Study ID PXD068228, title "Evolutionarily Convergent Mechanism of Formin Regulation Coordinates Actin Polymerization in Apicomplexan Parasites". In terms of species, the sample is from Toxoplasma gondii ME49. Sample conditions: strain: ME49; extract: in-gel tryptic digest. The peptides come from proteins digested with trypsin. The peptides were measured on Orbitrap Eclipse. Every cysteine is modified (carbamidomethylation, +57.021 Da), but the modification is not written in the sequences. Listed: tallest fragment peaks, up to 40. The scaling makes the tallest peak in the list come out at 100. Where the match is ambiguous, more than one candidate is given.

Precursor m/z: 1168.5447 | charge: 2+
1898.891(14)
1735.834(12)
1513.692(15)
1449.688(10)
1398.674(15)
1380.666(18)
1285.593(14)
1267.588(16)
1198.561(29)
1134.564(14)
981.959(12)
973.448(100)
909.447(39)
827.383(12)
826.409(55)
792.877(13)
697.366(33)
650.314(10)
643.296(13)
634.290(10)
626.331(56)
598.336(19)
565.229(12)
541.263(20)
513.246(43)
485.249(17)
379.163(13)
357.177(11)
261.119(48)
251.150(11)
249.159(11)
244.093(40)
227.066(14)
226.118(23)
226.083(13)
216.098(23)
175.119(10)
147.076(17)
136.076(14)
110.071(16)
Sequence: FEVHIAEM(+15.99)PQSIDASQYINQ - 99%
Elemental formula: C102H154N26O35S; Monoisotopic mass: 2335.0791 Da; Precursor mass error: -1.8 ppm; Cleavages seen: 13 of 19; Protein: RNA helicase (DDX39, A0A125YNR2); Observed mass: 2335.075 Da
Identified fragments:
immonium H 110.071
immonium Y 136.076
y(1) 147.076
int(QS) 216.098
int(PQ) 226.118
y(2)-NH3 244.093
int(HI) 251.150
y(2) 261.119
y(3)-NH3 357.177
int(SQY) 379.163
a(4) 485.249
b(4) 513.246
int(PQSID) 541.263
a(5) 598.336
b(5) 626.331
b(11)-H2O 2+ 634.290
b(11) 2+ 643.296
b(6) 697.366
b(14) 2+ 792.877
b(7) 826.409
b(15)-H2O 2+ 827.383
b(8)-CH4SO 909.447
b(8) 973.448
b(17) 2+ 981.959
b(10)-CH4SO 1134.564
b(10) 1198.561
b(11)-H2O 1267.588
b(11) 1285.593
b(12)-H2O 1380.666
b(12) 1398.674
b(13) 1513.692
b(16)-CH4SO 1735.834
b(17)-CH4SO 1898.891